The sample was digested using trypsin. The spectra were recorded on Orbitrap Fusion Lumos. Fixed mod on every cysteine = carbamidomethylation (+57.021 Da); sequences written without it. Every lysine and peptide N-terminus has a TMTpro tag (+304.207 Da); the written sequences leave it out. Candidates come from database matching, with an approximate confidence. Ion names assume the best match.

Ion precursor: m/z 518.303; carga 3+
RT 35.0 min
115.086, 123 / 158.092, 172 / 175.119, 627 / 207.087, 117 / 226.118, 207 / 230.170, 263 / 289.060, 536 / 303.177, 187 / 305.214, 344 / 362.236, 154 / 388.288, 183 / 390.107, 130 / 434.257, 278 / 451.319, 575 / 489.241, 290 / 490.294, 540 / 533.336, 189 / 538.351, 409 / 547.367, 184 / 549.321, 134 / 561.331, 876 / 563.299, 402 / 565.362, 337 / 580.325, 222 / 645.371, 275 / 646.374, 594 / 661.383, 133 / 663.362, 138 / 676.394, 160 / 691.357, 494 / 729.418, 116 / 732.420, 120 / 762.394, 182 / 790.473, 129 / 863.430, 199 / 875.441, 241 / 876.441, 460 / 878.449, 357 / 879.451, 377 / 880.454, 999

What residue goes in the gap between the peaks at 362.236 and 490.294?
The step is 128.058; glutamine (Q) has residue mass 128.059 and matches it.

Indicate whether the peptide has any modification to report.
No, none.

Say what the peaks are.
226.12 → int. PAG
305.21 → tag ion
362.24 → b1
451.32 → y1
490.29 → b2
533.34 → a3
538.35 → y2
561.33 → b3
729.42 → b5

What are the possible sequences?
GQAPAGTQSK [0.99]